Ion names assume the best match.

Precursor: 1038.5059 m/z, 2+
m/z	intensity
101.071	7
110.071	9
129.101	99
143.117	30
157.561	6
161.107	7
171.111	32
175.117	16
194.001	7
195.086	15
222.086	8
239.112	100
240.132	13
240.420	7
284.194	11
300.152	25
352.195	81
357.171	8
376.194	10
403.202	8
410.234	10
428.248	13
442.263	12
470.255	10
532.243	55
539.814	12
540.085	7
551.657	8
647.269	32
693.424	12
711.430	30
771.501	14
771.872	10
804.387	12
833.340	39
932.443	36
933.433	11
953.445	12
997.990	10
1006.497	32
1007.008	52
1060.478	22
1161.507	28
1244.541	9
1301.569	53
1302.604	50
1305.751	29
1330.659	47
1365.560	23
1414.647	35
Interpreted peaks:
175.117,y1
403.202,y3
532.243,y4
647.269,y5
833.340,y6
1060.478,y8
1161.507,y9
1365.560,y11
953.445,y16^2
171.111,b2
284.194,b3
470.255,b5
711.430,b7
1301.569,y11-CH4SO
693.424,b7-H2O
143.117,a2
442.263,a5
1006.497,precursor-CH4SO^2
300.152,int(LGE)
428.248,int(LGEK)
101.071,immonium Q
1007.008,precursor-CH4SO^2 isotope
Rank 1: GILGEKLGM(ox)TQVWDENNR
Conf.: 99%
PTMs: oxidation on M9; Molecular formula: C88H142N26O30S; Theoretical neutral mass: 2075.0106 Da; Backbone bonds with an ion: 11 of 17; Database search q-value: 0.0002; Order taken from the database: G1-I2, G4-E5, K6-L7, G8-M9, Q11-V12

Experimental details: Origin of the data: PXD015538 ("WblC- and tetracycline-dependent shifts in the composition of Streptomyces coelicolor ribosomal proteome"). This sample is of Streptomyces coelicolor A3(2) origin. The study tests whether the antibiotic-responsive transcription factor WblC (WhiB7) changes the protein composition of ribosomes during tetracycline stress in Streptomyces coelicolor. 70S ribosome fractions from untreated wild type, tetracycline-treated wild type and tetracycline-treated ΔwblC cells were compared by label-free quantitative proteomics. Conditions of this sample: strain: A3(2); material: 70S ribosome fraction; genotype: wild type; treatment: untreated. For digestion, trypsin was used. The spectra come from Q Exactive, and fragmentation was by HCD.